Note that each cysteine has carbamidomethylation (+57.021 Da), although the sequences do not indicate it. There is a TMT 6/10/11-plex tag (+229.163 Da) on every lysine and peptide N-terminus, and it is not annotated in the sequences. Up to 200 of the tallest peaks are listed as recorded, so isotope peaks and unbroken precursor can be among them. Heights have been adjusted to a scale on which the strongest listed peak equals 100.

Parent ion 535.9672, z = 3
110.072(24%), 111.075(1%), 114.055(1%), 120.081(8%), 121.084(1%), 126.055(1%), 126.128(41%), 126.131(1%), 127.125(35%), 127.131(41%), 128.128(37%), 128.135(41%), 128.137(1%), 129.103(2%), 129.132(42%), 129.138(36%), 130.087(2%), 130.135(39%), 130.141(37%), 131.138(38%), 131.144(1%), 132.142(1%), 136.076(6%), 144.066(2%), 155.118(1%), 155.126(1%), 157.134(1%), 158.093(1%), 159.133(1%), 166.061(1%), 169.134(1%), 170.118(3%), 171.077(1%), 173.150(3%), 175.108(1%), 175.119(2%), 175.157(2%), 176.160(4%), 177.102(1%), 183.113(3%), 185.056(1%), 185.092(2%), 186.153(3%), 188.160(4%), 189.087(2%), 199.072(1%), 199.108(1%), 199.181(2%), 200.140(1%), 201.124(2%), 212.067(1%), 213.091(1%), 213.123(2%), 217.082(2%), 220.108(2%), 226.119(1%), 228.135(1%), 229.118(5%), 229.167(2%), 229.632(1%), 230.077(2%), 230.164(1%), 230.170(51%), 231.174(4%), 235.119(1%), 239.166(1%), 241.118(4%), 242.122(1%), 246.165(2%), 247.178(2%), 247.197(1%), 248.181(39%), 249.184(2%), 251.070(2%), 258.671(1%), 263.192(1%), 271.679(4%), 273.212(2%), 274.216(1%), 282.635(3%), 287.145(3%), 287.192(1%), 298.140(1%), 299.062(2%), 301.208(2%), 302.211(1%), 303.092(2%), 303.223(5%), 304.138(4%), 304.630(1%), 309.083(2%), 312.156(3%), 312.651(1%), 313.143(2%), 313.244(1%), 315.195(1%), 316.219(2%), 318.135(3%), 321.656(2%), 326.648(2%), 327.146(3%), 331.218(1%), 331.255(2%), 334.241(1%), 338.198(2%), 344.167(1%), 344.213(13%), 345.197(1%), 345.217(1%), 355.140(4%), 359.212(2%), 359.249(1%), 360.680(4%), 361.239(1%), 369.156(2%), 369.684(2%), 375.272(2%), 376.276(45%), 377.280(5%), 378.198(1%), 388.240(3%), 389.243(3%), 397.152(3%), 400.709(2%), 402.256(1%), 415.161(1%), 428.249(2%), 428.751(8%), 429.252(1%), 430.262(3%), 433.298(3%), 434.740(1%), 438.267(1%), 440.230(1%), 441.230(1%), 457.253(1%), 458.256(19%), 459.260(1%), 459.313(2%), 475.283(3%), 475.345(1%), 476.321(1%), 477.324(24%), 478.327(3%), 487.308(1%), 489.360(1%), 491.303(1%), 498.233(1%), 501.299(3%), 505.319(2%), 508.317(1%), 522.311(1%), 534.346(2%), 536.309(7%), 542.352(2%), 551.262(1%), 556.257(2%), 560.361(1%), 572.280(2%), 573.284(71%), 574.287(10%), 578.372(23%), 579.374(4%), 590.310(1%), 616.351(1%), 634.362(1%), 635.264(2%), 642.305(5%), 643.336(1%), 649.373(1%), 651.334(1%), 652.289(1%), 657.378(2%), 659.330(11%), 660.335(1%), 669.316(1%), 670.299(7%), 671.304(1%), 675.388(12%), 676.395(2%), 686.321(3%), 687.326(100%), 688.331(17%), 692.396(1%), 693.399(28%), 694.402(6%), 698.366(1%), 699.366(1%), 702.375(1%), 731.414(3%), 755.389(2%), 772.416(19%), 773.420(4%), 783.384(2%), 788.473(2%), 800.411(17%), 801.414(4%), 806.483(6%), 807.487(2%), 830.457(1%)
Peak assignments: 126.128 reporter | 126.131 reporter | 127.125 reporter | 127.131 reporter | 128.128 reporter | 128.135 reporter | 128.137 reporter | 129.132 reporter | 129.138 reporter | 130.135 reporter | 130.141 reporter | 131.138 reporter | 131.144 reporter | 132.142 reporter 13C | 189.087 int. DT-CO | 199.072 int. DT-H2O | 200.140 int. NI-CO | 201.124 int. ID-CO | 217.082 int. DT | 228.135 int. NI | 229.118 int. ID | 230.077 int. ND | 230.170 whole tag | 231.174 whole tag 13C | 239.166 y2++ | 316.219 a1 | 338.198 y4-H2O++ | 344.213 b1 | 345.217 b1 13C | 359.249 y1-NH3 | 376.276 y1 | 377.280 y1 13C | 430.262 a2 | 441.230 b2-NH3 | 458.256 b2 | 459.260 b2 13C | 459.313 y2-H2O | 477.324 y2 | 478.327 y2 13C | 556.257 b3-NH3 | 560.361 y3-H2O | 573.284 b3 | 574.287 b3 13C | 578.372 y3 | 579.374 y3 13C | 659.330 a4 | 660.335 a4 13C | 669.316 b4-H2O | 670.299 b4-NH3 | 671.304 b4-NH3 13C | 675.388 y4-H2O | 676.395 y4-H2O 13C | 687.326 b4 | 688.331 b4 13C | 693.399 y4 | 694.402 y4 13C | 772.416 a5 | 773.420 a5 13C | 783.384 b5-NH3 | 788.473 y5-H2O | 800.411 b5 | 801.414 b5 13C | 806.483 y5 | 807.487 y5 13C
Suggested sequence: NNDNIIDTTK, probability 99%
Chemical formula: C62[13C]8H118N16[15N]2O24
Explained intensity: 74%
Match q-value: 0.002
Order not fixed by the main ion series: none

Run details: The biological material was derived from Plasmodium falciparum. Conditions of this sample: run type: fraction series; material: live cells; treatment: SC83288 dose series and vehicle (DMSO); thermal challenge temperature: 37 °C; TMT channels: 10-point SC83288 concentration range and DMSO; fraction: 8. The digest was prepared with trypsin. Tandem mass spectra were obtained on Q Exactive by means of HCD fragmentation.